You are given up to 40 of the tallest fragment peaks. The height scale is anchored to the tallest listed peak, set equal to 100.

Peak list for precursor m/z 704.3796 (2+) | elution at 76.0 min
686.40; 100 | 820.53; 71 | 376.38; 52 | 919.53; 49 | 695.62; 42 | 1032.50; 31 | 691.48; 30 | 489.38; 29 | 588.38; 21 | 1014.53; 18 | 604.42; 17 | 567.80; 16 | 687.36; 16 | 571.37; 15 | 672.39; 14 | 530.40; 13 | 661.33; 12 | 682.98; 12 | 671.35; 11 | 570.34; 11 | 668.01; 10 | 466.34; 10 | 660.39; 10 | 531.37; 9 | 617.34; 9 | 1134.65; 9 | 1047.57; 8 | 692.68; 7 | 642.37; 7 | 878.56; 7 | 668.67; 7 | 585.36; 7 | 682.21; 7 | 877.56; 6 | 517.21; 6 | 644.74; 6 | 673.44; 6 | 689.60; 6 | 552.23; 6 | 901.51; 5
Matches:
* SSVSQVESDLK[+229.1629]	99%
Mods: a TMT 6/10/11-plex tag on K11
Mass error: -0.7 ppm
Explained intensity: 60%
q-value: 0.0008
Protein: Cytoskeleton-associated protein 4 (Ckap4, Q8BMK4)
Protein's organism: Mus musculus
Measured neutral mass: 1406.745 Da
Annotated peaks:
* 376.38 = y1
* 489.38 = y2
* 567.80 = y8²⁺
* 570.34 = b6-H2O
* 571.37 = b6-NH3
* 588.38 = b6
* 604.42 = y3
* 617.34 = y9²⁺
* 691.48 = y4
* 692.68 = y4 M+1
* 695.62 = prec-H2O²⁺
* 820.53 = y5
* 919.53 = y6
* 1014.53 = b10-H2O
* 1032.50 = b10
* 1047.57 = y7
* 1134.65 = y8

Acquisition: Material from Mus musculus was analysed. Sample details: strain: NIH3T3; material: cell lysate; extract: biotinylated 20(S)-hydroxycholesterol probe pulldown; method: TMT6plex labelling, real-time search. Peptides were produced with trypsin as the protease. MS2 fragmentation method: CID. Fragment tolerance: 0.5 m/z.